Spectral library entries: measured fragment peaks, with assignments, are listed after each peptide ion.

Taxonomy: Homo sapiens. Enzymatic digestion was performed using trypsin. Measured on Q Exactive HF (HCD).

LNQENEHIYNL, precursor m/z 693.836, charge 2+
#1 101.072=93 = immonium Q
#2 110.072=45 = immonium H
#3 120.081=65
#4 129.102=85
#5 130.086=32
#6 132.102=29 = y1
#7 136.075=100 = immonium Y
#8 147.113=73
#9 175.119=23
#10 183.112=44
#11 200.139=45 = a2
#12 211.107=49 = b2-NH3
#13 212.091=28
#14 226.082=66
#15 228.133=91 = b2
#16 229.118=35 = y2-NH3
#17 243.109=69
#18 246.145=53 = y2
#19 260.197=21
#20 278.114=20
#21 303.386=23
#22 303.420=23
#23 354.141=73
#24 356.193=23 = b3
#25 381.151=29 = NEH internal
#26 501.211=19
#27 506.218=24
#28 510.198=20 = ENEH internal
#29 526.774=21
#30 588.371=26
#31 621.225=24
#32 623.272=19
#33 649.316=20
#34 659.347=22 = y5
#35 684.337=60
#36 703.398=30
#37 704.398=34
#38 728.339=21
#39 746.364=60
#40 752.302=20
#41 755.380=19
#42 756.406=21
#43 847.403=35
#44 848.365=24 = b7-NH3
#45 865.378=68 = b7
#46 867.458=49
#47 868.461=51
#48 890.455=19
#49 897.366=20
#50 954.445=23
#51 955.462=23
#52 978.459=31 = b8
#53 1011.422=23
#54 1012.417=28
#55 1014.513=29
#56 1015.525=42
#57 1028.435=21
#58 1108.468=20
#59 1124.509=24 = b9-NH3
#60 1125.488=21
#61 1141.536=32 = b9
#62 1142.524=47 = y9-NH3
#63 1159.548=31 = y9
#64 1256.549=24 = y10-NH3
How sure: 0.99

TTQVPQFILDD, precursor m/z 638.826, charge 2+
#1 101.071=82 = immonium Q
#2 102.055=9
#3 110.072=40
#4 120.081=100 = immonium F
#5 129.066=13
#6 129.102=35
#7 130.087=11
#8 134.045=26 = y1
#9 136.076=25
#10 141.102=17
#11 143.118=11
#12 147.113=16
#13 157.134=11
#14 169.097=39
#15 175.120=23
#16 183.113=12
#17 185.092=24 = b2-H2O
#18 185.129=10
#19 199.181=68
#20 200.140=28
#21 201.124=31
#22 203.101=11 = b2
#23 226.119=63
#24 227.176=25
#25 228.135=13
#26 229.118=60
#27 231.061=18 = y2-H2O
#28 233.166=31
#29 235.116=12
#30 240.133=15
#31 249.072=71 = y2
#32 258.145=12
#33 261.160=23
#34 282.182=24
#35 313.151=54 = b3-H2O
#36 331.162=47 = b3
#37 362.158=23 = y3
#38 373.188=88 = PQF internal
#39 386.204=10
#40 402.237=9 = a4
#41 430.230=30 = b4
#42 458.278=23
#43 486.273=51 = PQFI internal
#44 518.309=13
#45 563.309=9
#46 599.357=16 = PQFIL internal
#47 653.838=22
#48 655.342=19 = b6
#49 677.363=58
#50 703.365=22
#51 714.386=20 = PQFILD internal
#52 759.913=11
#53 760.418=11
#54 793.312=19
#55 795.432=14
#56 802.410=29 = b7
#57 805.417=11
#58 843.959=23
#59 844.461=26
#60 847.419=17 = y7
#61 906.398=19
#62 1020.570=9
#63 1056.525=18
#64 1169.612=11
How sure: 0.99